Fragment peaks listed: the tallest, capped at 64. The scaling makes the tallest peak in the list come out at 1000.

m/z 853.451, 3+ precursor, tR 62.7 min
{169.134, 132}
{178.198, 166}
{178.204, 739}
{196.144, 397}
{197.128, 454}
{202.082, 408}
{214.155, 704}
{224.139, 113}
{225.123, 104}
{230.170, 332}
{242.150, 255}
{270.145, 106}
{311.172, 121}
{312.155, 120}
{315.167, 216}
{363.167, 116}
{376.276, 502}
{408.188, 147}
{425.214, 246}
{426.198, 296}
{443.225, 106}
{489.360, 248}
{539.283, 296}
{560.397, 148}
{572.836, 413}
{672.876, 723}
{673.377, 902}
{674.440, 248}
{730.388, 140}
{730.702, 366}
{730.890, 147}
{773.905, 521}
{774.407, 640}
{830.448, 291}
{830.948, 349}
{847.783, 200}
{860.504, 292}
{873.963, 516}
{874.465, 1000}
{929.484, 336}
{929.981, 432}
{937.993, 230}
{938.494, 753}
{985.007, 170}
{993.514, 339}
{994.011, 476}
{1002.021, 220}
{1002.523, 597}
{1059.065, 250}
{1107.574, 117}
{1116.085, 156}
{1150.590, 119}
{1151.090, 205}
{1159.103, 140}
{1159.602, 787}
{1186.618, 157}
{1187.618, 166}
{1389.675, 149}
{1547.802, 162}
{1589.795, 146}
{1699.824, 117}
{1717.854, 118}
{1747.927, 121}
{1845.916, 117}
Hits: {"QISNLQQSISDAEQRGENALK(tmt)": "confident, 99%"}
Modified residues: a TMT 6/10/11-plex tag on K21
Monoisotopic mass: 2557.3299 Da
Explained intensity: 66%
Protein: Keratin, type II cytoskeletal 1 (KRT1, P04264)
Species: Homo sapiens
Residues the ladder does not order: Q1-I2, S3-N4, A12-E13, Q14-R15, G16-E17
Explained peaks: 874.47 = y14^2+ M+1 | 673.38 = y10^2+ M+1 | 672.88 = y10^2+ | 214.16 = a2 | 774.41 = y12^2+ M+1 | 773.91 = y12^2+ | 873.96 = y14^2+ | 376.28 = y1 | 994.01 = y16-17^2+ M+1 | 929.98 = y15-17^2+ M+1 | 572.84 = y8^2+ | 202.08 = int. SN | 830.95 = y13^2+ M+1 | 993.51 = y16-17^2+ | 929.48 = y15-17^2+ | 230.17 = cleaved tag | 426.20 = b4-17 | 539.28 = b5-17 | 860.50 = y6 | 830.45 = y13^2+ | 242.15 = b2 | 674.44 = y4 | 489.36 = y2 | 425.21 = b4-18 | 937.99 = y15^2+ | 1002.02 = y16^2+ | 315.17 = int. ISN | 1151.09 = y19-17^2+ M+1 | 847.78 = precursor-17^3+ | 560.40 = y3 | 730.89 = y11^2+ M+1 | 1159.10 = y19^2+ | 730.39 = y11^2+ | 311.17 = b3-18 | 312.16 = b3-17 | 1150.59 = y19-17^2+ | 224.14 = b2-18 | 443.23 = b4 | 225.12 = b2-17

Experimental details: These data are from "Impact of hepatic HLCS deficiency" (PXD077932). Species of origin: Mus musculus. Recorded for this sample: run type: fraction series; material: liver; genotype: Hlcs floxed; time: 24 h fasted; tmt mix: eGFP-injected control and iCre-injected Hlcs liver knockout; fraction: 21. Digest: trypsin. Mass spectrometer Orbitrap Fusion Lumos, fragmentation HCD.